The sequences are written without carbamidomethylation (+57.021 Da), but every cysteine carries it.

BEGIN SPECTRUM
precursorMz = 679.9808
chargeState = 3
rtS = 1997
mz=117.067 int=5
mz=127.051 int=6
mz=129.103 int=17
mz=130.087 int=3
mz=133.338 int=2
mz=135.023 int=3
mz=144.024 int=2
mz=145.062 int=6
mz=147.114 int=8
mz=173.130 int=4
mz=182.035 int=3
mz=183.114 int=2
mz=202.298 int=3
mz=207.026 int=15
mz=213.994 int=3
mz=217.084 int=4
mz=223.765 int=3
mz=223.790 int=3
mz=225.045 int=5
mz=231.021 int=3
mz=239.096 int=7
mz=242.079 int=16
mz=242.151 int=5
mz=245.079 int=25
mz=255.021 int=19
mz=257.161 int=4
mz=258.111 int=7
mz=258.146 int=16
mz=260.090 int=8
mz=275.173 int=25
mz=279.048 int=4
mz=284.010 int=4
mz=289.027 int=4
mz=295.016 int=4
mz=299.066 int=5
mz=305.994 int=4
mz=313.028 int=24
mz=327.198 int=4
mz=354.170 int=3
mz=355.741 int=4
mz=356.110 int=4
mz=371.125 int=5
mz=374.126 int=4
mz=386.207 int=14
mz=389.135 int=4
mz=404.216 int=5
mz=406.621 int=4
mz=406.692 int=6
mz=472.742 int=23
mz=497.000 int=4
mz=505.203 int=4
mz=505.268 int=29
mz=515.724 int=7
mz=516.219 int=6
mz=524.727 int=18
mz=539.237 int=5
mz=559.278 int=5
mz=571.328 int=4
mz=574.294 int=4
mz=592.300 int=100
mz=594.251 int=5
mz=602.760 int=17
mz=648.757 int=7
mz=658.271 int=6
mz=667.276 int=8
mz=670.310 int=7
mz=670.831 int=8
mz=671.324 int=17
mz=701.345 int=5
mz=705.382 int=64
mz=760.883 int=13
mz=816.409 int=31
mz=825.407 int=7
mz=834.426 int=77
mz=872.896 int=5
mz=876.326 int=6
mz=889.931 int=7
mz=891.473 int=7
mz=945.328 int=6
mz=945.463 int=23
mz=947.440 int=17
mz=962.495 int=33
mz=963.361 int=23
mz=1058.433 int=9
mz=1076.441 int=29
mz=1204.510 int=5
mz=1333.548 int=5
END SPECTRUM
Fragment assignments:
mz,ion
147.114,y1 +K
275.173,y2 +Q
404.216,y3 +E
505.268,y4 +T
592.300,y5 +S
705.382,y6 +L
834.426,y7 +E
962.495,y8 +Q
760.883,y13^2+
825.407,y14^2+ +E
889.931,y15^2+ +E
947.440,y16^2+ +D
145.062,b2 +GS
260.090,b3 +D
389.135,b4 +E
876.326,b8
963.361,b9 +S
1076.441,b10 +L
1204.510,b11 +Q
602.760,b11^2+
1333.548,b12 +E
667.276,b12^2+
129.103,y1-H2O
130.087,y1-NH3
257.161,y2-H2O
258.146,y2-NH3
386.207,y3-H2O
574.294,y5-H2O
816.409,y7-H2O
945.463,y8-NH3
472.742,y8-H2O^2+
127.051,b2-H2O
242.079,b3-H2O
371.125,b4-H2O
1058.433,b10-H2O
594.251,b11-NH3^2+
658.271,b12-H2O^2+
117.067,a2
217.084,internal DE-CO
242.151,internal LQ
245.079,internal DE
258.111,internal QE
Rank 1: GSDEEDKDSLQELSTEQK
Conf.: firm
Mods: none; Molecular formula: C81H132N22O39; Theoretical neutral mass: 2036.9022 Da; Mass error: +9.0 ppm; Matched intensity: 73%; Source protein: Nuclear pore complex protein Nup88 (NUP88, Q99567); Protein positions: 429-446; Observed mass: 2036.921 Da

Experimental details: The sample is from Homo sapiens. These are HCD spectra.